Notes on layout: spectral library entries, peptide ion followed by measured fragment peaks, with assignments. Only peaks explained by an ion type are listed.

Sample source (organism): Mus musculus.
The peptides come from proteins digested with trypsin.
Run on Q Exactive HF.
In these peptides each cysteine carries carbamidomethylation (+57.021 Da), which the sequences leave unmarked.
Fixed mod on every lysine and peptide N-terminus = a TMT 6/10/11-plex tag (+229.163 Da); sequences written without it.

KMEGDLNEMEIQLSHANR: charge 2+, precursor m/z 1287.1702
110.072 27 imm H
175.119 25 y1
209.104 13 int(HA)
225.098 16 int(SH)
230.170 100 intact tag
272.135 7 y2-NH3
289.162 6 y2
296.136 8 int(SHA)
360.199 12 y3
480.231 10 y4-NH3
497.258 16 y4
559.434 26 a1
584.291 17 y5
587.429 61 b1
690.474 8 a2
697.375 10 y6
718.469 15 b2
753.889 10 b9^2
818.411 27 b10^2
819.518 12 a3
825.434 10 y7
847.512 19 b3
874.955 7 b11^2
938.518 23 y8
938.981 7 b12^2
1019.561 56 b5
1198.601 14 y10
1246.688 11 b7
1278.659 11 p-NH3^2
1375.732 10 b8
1554.772 24 y13
1635.813 11 b10
1726.820 7 y15
Probability: 0.99

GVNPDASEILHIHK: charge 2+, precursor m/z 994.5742
110.072 45 imm H
223.156 6 int(LH-CO)
230.171 100 intact tag
251.151 8 int(LH)
259.197 9 a1
287.192 31 b1
358.266 27 a2
376.276 65 y1
386.260 28 b2
472.309 13 a3
500.304 44 b3
513.336 77 y2
626.420 24 y3
712.385 36 b5
763.479 19 y4
783.419 9 b6
870.453 9 b7
876.563 9 y5
971.499 7 a8
999.497 34 b8
1112.580 24 b9
1225.665 22 b10
1362.723 9 b11
Probability: 0.99

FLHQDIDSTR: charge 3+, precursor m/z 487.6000
101.072 14 imm Q
110.072 100 imm H
112.087 6 imm R-NH3
158.093 10 y1-NH3
175.119 29 y1
201.124 6 int(DI-CO)
229.119 4 int(DI)
230.171 65 intact tag
259.140 6 y2-NH3
349.244 17 a1
363.199 30 y3
377.239 66 b1
427.224 6 b5-NH3^2
435.738 4 b5^2
462.329 15 a2
478.227 14 y4
490.324 58 b2
591.311 13 y5
599.388 7 a3
627.382 7 b3
706.337 10 y6
817.369 4 y7-NH3
834.392 4 y7
Probability: 0.90